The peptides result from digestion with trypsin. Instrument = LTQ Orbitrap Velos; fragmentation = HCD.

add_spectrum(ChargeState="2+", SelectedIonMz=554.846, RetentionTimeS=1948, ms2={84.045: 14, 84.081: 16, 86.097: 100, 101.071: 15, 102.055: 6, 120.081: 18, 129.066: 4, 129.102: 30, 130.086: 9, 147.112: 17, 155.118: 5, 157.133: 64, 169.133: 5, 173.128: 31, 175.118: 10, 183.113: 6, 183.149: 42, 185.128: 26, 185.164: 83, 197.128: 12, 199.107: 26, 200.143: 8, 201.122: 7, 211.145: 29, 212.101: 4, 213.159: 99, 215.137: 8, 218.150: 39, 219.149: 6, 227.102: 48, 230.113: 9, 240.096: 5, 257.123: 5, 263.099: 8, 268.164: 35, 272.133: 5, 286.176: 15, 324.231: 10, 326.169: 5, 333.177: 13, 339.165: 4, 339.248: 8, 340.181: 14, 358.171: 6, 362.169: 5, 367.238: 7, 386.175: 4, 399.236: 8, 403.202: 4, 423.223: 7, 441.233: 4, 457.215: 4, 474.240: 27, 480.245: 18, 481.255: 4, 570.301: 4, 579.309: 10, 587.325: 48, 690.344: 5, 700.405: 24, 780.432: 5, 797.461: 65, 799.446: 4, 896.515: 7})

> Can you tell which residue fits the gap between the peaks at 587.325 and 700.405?
Difference 113.080, in line with leucine or isoleucine (L/I) (residue mass 113.084).

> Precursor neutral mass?
1107.677 Da, calculated as (m/z − 1.00728) × 2.

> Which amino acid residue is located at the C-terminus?
Arginine, symbol R.

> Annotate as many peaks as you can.
86.10: imm(L/I)
157.13: int(LA-CO)
169.13: int(VP-CO)
175.12: y1+
183.15: int(PL-CO)
185.13: int(LA)
185.16: a2+
197.13: int(VP)
211.15: int(PL)
213.16: b2+
272.13: y2-NH3+
386.18: y3-NH3+
399.24: y7++
403.20: y3+
457.22: y4-NH3+
474.24: y4+
570.30: y5-NH3+
587.33: y5+
700.41: y6+
780.43: y7-NH3+
797.46: y7+
896.52: y8+

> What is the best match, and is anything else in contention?
VLVPLLANNR
Confidence: 99%

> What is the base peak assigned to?
m/z 86.097, ion imm(L/I), the immonium ion of leucine or isoleucine.

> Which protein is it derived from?
S-arrestin (Sag, P20443), residues 280 to 289.

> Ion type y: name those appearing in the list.
y1, y3, y4, y5, y6, y7 and y8.

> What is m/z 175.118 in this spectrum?
m/z 175.118 is labelled y1+, which refers to the last residue (R), charge 1+.